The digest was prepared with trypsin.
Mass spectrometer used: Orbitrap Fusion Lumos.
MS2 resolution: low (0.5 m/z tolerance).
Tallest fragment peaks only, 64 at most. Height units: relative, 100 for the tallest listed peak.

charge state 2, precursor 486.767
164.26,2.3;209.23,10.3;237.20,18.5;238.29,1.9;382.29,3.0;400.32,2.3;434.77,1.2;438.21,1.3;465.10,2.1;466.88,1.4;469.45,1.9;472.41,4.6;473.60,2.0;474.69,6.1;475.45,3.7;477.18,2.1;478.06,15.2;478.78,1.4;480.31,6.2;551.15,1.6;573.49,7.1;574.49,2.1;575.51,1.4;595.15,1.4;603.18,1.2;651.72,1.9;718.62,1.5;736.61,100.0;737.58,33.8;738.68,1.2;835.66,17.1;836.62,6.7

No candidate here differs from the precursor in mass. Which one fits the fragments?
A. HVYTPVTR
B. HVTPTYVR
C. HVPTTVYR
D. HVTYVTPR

A, namely HVYTPVTR.

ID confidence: 99%
Interpreted peaks:
209.23  a2+
237.20  b2+
382.29  b3-H2O+
400.32  b3+
472.41  y4+
478.06  prec-H2O++
573.49  y5+
574.49  y5+ isotope
736.61  y6+
737.58  y6+ isotope
835.66  y7+
836.62  y7+ isotope